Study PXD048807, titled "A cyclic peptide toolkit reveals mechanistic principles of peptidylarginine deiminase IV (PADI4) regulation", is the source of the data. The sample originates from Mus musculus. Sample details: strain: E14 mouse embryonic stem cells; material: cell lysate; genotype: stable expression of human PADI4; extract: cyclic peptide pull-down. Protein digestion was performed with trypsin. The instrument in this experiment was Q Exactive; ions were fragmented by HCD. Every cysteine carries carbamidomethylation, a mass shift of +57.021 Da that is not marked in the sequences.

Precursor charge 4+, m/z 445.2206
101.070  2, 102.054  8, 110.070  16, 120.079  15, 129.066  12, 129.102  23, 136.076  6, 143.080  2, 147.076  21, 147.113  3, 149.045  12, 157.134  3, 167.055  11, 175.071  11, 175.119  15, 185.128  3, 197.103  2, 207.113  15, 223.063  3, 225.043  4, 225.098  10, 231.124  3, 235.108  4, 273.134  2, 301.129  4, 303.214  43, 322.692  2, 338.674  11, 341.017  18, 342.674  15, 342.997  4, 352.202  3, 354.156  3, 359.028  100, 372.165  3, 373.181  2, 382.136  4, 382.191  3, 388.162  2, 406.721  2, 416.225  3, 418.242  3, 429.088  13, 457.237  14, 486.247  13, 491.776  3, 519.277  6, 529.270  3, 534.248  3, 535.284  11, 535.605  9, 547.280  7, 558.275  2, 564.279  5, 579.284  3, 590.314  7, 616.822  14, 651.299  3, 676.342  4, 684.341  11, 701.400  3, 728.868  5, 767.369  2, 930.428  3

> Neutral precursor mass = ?
Using (m/z − 1.00728) × 4, the mass is 1776.853 Da.

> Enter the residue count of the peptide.
15 residues in total.

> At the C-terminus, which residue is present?
Arginine (R)

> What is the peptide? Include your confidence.
SSFSHYSGLKHEDKR
How sure: almost certain

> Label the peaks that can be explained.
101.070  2 ?, 102.054  8 imm(E), 110.070  16 imm(H), 120.079  15 imm(F), 129.066  12 ?, 129.102  23 ?, 136.076  6 imm(Y), 143.080  2 ?, 147.076  21 a2, 147.113  3 ?, 149.045  12 ?, 157.134  3 ?, 167.055  11 ?, 175.071  11 b2, 175.119  15 y1, 185.128  3 ?, 197.103  2 internal SH-CO, 207.113  15 internal SF-CO, 223.063  3 ?, 225.043  4 ?, 225.098  10 internal SH, 231.124  3 ?, 235.108  4 internal SF, 273.134  2 internal HY-CO, 301.129  4 internal HY, 303.214  43 y2, 322.692  2 ?, 338.674  11 ?, 341.017  18 ?, 342.674  15 y5++, 342.997  4 ?, 352.202  3 ?, 354.156  3 internal FSH-H2O, 359.028  100 ?, 372.165  3 internal FSH, 373.181  2 ?, 382.136  4 internal HED, 382.191  3 ?, 388.162  2 internal SHY, 406.721  2 y6++, 416.225  3 ?, 418.242  3 y3, 429.088  13 ?, 457.237  14 y11+++, 486.247  13 y12+++, 491.776  3 y8++, 519.277  6 ?, 529.270  3 y4-H2O, 534.248  3 ?, 535.284  11 ?, 535.605  9 ?, 547.280  7 y4, 558.275  2 ?, 564.279  5 y14+++, 579.284  3 ?, 590.314  7 ?, 616.822  14 y10++, 651.299  3 ?, 676.342  4 y11-H2O++, 684.341  11 y5, 701.400  3 ?, 728.868  5 y12++, 767.369  2 ?, 930.428  3 ?

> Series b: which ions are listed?
b2.

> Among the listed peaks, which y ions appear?
y1, y2, y3, y4, y5, y6, y8, y10, y11, y12 and y14.

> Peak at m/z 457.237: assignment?
You are looking at y11+++ at m/z 457.237, which corresponds to the last 11 residues (HYSGLKHEDKR), charge 3+.

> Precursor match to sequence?
Calculated m/z 445.2209 implies an error of -0.6 ppm.